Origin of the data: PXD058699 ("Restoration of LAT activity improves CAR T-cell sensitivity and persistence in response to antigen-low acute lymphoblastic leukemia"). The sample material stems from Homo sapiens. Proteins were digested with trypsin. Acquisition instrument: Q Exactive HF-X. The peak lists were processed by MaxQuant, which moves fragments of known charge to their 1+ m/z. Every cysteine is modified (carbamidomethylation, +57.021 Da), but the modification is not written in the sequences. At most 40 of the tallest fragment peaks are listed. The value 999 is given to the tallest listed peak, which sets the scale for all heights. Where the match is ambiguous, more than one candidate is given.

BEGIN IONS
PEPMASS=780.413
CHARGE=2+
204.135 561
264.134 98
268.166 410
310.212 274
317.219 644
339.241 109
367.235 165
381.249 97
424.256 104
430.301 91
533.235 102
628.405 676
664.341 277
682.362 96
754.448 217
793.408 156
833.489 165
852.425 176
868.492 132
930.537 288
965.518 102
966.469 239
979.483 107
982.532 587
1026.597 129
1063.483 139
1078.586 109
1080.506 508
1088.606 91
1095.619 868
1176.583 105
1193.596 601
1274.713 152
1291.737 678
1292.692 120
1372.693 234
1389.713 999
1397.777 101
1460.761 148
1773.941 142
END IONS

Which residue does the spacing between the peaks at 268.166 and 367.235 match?
Gap 99.069: valine (V), residue mass 99.068.

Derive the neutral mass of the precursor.
Mass (neutral) 1558.811 Da, computed as (m/z − 1.00728) × 2.

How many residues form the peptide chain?
15 amino acid residues.

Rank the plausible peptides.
{"VAPVINNGS(+79.97)PTILGK": "99%"}

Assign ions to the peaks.
- 204.135: y2
- 268.166: b3
- 310.212: internal-PVI
- 317.219: y3
- 339.241: a4
- 367.235: b4
- 381.249: internal-APVI
- 424.256: internal-PVIN
- 430.301: y4
- 628.405: y6
- 754.448: y8-H3PO4
- 852.425: y8
- 868.492: y9-H3PO4
- 966.469: y9
- 982.532: y10-H3PO4
- 1063.483: y10-NH3
- 1080.506: y10
- 1095.619: y11-H3PO4
- 1193.596: y11
- 1291.737: y13-H3PO4
- 1372.693: y13-NH3
- 1389.713: y13
- 1460.761: y14

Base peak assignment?
The ion at m/z 1389.713 is y13, corresponding to the last 13 residues (PVINNGSPTILGK), charge 1+.